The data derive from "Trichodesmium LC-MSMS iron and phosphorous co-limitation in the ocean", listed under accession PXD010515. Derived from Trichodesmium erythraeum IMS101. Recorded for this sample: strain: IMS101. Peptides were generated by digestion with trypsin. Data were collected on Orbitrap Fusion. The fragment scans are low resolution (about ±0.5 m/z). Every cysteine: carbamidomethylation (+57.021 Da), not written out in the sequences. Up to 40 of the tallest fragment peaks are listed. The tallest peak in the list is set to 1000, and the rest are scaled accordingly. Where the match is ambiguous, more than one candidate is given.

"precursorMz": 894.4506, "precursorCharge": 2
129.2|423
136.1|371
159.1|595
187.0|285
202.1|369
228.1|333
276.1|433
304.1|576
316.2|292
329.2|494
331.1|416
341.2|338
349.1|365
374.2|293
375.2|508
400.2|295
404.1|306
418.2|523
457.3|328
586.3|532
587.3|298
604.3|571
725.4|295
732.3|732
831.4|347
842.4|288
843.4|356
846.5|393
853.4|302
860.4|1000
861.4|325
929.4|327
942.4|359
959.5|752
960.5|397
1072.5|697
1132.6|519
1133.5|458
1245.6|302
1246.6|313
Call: VNDKFQQVINSFSVY
Estimated confidence: 99%
Modifications: none
Elemental formula: C82H122N20O25
Share of listed intensity explained: 38%
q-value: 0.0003
Species: Trichodesmium erythraeum
Fragment matches: 860.4: b_7, 959.5: b_8, 732.3: b_6, 1072.5: b_9, 604.3: b_5, 586.3: b_5-H2O, 329.2: b_3, 960.5: b_8 isotope, 136.1: immonium Y, 457.3: b_4, 861.4: b_7 isotope, 842.4: b_7-H2O